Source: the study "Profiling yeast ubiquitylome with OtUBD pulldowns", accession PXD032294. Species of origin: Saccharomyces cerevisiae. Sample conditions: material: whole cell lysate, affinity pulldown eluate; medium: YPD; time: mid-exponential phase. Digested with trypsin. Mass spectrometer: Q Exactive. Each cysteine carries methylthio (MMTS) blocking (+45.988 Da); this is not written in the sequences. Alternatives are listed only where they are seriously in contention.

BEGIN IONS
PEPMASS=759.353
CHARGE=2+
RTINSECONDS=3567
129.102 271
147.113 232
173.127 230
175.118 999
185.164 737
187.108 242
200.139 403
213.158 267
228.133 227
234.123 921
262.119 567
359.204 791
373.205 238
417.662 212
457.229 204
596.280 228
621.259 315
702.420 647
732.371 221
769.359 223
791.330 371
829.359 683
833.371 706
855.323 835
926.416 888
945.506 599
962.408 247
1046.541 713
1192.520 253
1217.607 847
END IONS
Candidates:
1) LVEDVEPSEM[Oxidation]PEK (very strong, 99%)
Modifications: oxidation on M10
Formula: C64H104N14O26S
Calculated mass: 1516.6967 Da
Intensity explained: 20%
Bond coverage: 6 of 12
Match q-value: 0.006
Source protein: Protein SPA2 (SPA2, P23201)
Taxon: Saccharomyces cerevisiae
Neutral mass: 1516.691 Da
Stretches of unproven order: L1-V2, E3-D4, P7-M10, P11-E12
Labelled peaks: 129.102 = y1-H2O; 147.113 = y1; 185.164 = a2; 213.158 = b2; 373.205 = y3; 457.229 = b4; 833.371 = y7; 962.408 = y8